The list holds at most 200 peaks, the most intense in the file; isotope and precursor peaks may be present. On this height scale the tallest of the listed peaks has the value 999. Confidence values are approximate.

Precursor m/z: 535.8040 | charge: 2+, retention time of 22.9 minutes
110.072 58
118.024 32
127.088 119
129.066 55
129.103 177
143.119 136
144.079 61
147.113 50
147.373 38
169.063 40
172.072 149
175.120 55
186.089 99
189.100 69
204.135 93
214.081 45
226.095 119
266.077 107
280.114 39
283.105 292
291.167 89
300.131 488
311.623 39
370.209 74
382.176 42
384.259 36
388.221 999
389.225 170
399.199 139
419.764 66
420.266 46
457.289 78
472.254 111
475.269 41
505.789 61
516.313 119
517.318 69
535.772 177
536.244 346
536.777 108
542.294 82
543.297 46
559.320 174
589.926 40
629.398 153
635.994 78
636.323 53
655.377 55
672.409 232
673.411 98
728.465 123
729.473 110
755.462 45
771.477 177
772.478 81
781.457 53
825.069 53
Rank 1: NGQVIK(+43.01)PSGK (highly likely)
PTMs: carbamylation on K6
Molecular formula: C45H79N15O15
Calculated monoisotopic mass: 1069.5880 Da
Precursor mass error: +5.1 ppm
Intensity explained: 57%
Species: Pogona vitticeps
Residues whose order the peaks leave open: N1-G2
Fragment assignments:
129.103 y1-H2O
144.079 a2
147.113 y1
172.072 b2
186.089 internal-GQ
204.135 y2
283.105 b3-NH3
291.167 y3
300.131 b3
370.209 y4-H2O
382.176 b4-NH3
388.221 y4
389.225 y4 13C
399.199 b4
542.294 y5-NH3
543.297 y5-NH3 13C
559.320 y5
655.377 y6-NH3
672.409 y6
673.411 y6 13C
771.477 y7
772.478 y7 13C

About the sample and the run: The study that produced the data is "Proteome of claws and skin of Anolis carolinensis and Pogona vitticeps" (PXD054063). The study covers Anolis carolinensis and Pogona vitticeps. Sample conditions: material: back skin. Digestion: trypsin. Spectra were acquired by HCD fragmentation; the instrument was Orbitrap Exploris 480.